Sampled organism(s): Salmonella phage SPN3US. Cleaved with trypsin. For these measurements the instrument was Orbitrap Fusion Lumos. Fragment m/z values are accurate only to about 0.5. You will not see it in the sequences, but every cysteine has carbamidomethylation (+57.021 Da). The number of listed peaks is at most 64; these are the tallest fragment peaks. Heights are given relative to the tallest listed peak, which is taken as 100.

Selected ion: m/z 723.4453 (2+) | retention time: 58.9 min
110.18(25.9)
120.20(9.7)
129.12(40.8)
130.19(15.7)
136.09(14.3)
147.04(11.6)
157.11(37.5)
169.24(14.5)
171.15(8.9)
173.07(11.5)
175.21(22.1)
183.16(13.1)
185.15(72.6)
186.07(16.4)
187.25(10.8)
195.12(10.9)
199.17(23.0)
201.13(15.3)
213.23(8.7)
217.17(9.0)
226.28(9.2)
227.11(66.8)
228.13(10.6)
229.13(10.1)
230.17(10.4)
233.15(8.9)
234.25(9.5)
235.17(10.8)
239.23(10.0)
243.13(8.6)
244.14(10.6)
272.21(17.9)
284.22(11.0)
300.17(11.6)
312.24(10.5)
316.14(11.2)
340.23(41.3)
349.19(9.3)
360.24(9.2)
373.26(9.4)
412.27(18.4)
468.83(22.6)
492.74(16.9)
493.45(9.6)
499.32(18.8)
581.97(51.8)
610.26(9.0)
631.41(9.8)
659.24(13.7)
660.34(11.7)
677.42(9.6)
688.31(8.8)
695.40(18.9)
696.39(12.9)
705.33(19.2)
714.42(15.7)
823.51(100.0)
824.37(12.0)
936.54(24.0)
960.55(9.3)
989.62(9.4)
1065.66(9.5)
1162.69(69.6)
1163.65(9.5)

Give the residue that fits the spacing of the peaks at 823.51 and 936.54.
Difference 113.03, in line with leucine or isoleucine (L/I) (residue mass 113.08).

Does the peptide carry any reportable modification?
No reportable modification.

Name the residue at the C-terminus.
Lysine, K.

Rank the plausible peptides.
ALVPELPVQPVRK - high

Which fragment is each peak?
129.12 (y1-H2O) | 147.04 (y1) | 157.11 (a2) | 185.15 (b2) | 284.22 (b3) | 412.27 (y7^2+) | 468.83 (y8^2+) | 499.32 (y4) | 581.97 (y10^2+) | 631.41 (y11^2+) | 714.42 (p-H2O^2+) | 823.51 (y7) | 824.37 (y7 M+1) | 936.54 (y8) | 1065.66 (y9) | 1162.69 (y10) | 1163.65 (y10 M+1)

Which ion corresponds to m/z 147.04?
m/z 147.04 = y1; the last residue (K), charge 1+.

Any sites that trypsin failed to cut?
1 left uncut: after R12.

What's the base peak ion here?
Peak at m/z 823.51, assigned y7: the last 7 residues (PVQPVRK), charge 1+.